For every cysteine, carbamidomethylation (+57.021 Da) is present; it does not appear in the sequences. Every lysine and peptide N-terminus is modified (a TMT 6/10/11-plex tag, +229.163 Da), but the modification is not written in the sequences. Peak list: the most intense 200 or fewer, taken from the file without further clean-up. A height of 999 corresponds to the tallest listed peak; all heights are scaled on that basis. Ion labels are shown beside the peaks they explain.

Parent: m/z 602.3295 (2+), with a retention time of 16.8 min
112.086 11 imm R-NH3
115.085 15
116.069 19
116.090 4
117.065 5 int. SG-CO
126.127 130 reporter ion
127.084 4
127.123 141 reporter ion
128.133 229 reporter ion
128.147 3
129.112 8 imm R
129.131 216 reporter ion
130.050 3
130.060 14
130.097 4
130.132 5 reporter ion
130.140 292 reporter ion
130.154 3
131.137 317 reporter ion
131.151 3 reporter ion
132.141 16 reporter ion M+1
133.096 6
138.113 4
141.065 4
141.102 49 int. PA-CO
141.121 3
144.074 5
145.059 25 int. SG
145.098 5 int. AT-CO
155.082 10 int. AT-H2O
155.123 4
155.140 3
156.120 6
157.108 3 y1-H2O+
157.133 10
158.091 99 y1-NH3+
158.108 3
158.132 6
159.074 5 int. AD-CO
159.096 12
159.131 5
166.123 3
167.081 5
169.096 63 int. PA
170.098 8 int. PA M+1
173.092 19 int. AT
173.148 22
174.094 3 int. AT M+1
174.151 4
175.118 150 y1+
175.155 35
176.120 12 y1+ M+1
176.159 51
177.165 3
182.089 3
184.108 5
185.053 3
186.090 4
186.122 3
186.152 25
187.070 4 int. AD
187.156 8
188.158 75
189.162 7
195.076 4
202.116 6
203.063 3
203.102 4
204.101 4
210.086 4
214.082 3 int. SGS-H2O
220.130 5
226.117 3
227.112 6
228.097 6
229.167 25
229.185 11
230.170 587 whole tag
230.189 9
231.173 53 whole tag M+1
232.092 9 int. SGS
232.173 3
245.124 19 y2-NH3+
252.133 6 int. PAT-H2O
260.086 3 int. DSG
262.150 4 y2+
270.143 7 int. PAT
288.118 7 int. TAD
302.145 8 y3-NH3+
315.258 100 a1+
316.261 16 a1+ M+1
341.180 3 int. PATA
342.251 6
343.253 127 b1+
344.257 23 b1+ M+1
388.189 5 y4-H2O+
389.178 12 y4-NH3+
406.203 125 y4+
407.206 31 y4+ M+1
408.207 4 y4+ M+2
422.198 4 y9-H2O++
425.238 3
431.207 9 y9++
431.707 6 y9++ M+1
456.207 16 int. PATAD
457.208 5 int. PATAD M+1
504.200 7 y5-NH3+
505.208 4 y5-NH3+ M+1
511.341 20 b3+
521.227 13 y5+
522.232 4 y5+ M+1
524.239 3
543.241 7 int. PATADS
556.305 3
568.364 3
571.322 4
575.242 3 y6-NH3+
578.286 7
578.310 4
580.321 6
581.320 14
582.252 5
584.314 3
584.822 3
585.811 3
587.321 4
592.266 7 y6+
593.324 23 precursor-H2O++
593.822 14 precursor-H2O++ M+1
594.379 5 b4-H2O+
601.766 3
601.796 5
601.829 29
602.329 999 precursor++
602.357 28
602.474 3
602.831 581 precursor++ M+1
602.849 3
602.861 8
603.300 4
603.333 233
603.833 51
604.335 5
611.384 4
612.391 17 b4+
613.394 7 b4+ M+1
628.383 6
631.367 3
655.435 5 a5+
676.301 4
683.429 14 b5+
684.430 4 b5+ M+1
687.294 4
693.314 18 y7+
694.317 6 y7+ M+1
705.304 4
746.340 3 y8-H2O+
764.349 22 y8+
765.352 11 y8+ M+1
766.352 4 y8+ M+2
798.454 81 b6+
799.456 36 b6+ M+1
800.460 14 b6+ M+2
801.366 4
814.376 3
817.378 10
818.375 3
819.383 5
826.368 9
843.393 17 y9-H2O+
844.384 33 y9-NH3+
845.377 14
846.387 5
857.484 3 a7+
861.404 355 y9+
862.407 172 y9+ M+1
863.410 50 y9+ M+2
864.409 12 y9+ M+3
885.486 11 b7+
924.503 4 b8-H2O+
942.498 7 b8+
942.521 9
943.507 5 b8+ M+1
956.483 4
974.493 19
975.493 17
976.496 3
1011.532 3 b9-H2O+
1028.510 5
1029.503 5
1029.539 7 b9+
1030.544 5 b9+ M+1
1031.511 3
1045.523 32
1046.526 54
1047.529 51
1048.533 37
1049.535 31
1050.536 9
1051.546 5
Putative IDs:
* IPATADSGSR, high, 99%
Modifications: only the fixed ones
Error: -1.1 ppm
Matched intensity: 81%
Order not shown by the fragments: none

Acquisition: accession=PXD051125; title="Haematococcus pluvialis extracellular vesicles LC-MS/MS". The sample: organism: Haematococcus pluvialis; material: extracellular vesicles from culture medium; treatment: high light (350 µmol/m2/s) and sodium acetate (45 mM) stress; extract: exosome protein extraction kit, tryptic peptides; method: TMT labelling, HPLC fractionation, LC-MS/MS. Enzymatic digestion was performed using trypsin.